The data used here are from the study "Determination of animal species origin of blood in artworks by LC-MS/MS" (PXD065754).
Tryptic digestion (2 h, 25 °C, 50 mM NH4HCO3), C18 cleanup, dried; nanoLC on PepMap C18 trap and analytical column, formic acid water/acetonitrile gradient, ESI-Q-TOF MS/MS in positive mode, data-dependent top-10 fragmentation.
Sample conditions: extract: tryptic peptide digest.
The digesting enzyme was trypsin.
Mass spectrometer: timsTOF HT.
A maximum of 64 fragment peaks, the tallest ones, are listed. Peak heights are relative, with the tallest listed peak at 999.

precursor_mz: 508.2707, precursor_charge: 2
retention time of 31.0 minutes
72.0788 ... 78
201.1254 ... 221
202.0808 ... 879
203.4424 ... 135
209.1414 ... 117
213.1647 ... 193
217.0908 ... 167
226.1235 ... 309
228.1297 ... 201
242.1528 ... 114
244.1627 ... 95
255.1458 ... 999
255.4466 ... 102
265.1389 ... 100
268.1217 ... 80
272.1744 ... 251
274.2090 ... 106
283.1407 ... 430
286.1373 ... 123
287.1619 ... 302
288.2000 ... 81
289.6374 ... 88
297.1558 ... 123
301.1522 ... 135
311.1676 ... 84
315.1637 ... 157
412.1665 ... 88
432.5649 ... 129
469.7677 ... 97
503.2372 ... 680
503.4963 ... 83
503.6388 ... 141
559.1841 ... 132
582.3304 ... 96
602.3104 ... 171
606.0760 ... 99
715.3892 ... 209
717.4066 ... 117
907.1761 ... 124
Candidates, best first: {"GGSVLVAC[+57.0215]PR": 0.99}
Modifications: carbamidomethylation on C8 | Elemental formula: C42H74N14O13S | Precursor mass error: -1.2 ppm | Explained intensity: 49% | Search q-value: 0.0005 | Source protein: Kazal-like domain-containing protein (A0A8B9EJX1) | Position in protein: 148-157 | Precursor neutral mass: 1014.527 Da | Order not fixed by the main ion series: G1-S3, A7-C8, P9-R10
Marked peaks: V immonium (72.08) | b(3) (202.08) | y(2)-NH3 (255.15) | y(2) (272.17) | b(4)-H2O (283.14) | b(4) (301.15) | y(4) (503.24) | y(5) (602.31) | y(6) (715.39)